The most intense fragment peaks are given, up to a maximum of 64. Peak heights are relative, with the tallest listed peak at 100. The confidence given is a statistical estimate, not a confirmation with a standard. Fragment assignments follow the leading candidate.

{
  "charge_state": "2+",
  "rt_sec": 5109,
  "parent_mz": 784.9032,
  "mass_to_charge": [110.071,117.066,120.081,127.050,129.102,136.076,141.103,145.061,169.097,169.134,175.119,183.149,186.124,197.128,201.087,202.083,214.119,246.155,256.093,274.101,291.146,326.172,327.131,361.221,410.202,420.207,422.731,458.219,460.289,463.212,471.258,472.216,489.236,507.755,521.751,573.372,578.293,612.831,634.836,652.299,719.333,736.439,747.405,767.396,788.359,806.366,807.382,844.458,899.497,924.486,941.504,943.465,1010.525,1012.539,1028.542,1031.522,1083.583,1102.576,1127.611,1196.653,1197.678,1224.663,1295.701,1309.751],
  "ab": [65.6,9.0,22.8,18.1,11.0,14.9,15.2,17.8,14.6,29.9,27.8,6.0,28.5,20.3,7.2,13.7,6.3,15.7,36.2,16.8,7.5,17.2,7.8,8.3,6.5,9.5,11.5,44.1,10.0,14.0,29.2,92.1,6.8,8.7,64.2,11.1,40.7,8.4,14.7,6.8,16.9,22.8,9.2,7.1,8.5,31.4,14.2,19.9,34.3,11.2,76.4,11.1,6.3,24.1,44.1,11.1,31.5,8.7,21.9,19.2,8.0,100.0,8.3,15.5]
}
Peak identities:
175.119,y1 +R
361.221,y3 +SV
460.289,y4 +V
573.372,y5 +I
736.439,y6 +Y
899.497,y7 +Y
1028.542,y8 +E
1127.611,y9 +V
1224.663,y10 +P
612.831,y10^2
1295.701,y11 +A
145.061,b2 +GS
274.101,b3 +E
1010.525,y8-H2O
127.050,b2-H2O
256.093,b3-H2O
327.131,b4-H2O
652.299,b7-H2O
117.066,a2
326.172,internal PVE
489.236,internal PVEY
136.076,immonium Y
Suggested sequence: GSEAPVEYYIVSVR [0.99]
Calculated monoisotopic mass: 1567.7882 Da
Matched intensity: 33%
Cleavages seen: 11 of 13
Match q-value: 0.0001
Taxon: Homo sapiens
Precursor neutral mass: 1567.792 Da
Stretches of unproven order: G1-S2, S12-V13

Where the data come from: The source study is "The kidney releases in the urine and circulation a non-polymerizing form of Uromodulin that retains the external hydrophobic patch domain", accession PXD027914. The sample material stems from Homo sapiens. Experimental condition: material: urine; method: Orbitrap Exploris 480, FAIMS 3 compensation voltages, 180 min gradient. Peptides were generated by digestion with trypsin. Fragmentation mode: HCD.